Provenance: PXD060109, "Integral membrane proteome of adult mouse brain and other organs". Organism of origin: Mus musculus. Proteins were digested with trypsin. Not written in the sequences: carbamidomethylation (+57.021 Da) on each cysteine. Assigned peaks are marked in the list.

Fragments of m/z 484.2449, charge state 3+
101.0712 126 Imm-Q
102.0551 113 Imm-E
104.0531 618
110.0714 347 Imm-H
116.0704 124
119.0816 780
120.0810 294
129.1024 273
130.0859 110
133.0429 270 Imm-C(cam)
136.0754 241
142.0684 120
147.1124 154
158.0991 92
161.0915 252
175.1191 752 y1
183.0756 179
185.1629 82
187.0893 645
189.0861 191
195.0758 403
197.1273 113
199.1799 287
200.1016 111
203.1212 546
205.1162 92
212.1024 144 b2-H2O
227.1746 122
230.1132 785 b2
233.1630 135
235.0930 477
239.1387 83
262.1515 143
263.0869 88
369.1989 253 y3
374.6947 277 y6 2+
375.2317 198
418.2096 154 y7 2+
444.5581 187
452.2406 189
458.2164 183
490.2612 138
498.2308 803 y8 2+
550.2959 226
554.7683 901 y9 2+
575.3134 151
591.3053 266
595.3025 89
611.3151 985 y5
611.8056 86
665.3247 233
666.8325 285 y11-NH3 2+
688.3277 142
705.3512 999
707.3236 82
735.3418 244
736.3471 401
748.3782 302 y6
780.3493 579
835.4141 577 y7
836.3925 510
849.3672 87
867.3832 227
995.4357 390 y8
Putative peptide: TQILCSHLEGHR [high]
Molecular formula: C60H99N21O19S
Theoretical neutral mass: 1449.7147 Da
Intensity explained: 38%
Backbone bonds with an ion: 8 of 11
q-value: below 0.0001
From protein: Wolframin (Wfs1, P56695)
Protein positions: 688-699
Probably mixed in: TSDDEVFR [z=2] - b2 189.0861, y4 550.2959, y5 665.3247, y6 780.3493, y7 867.3832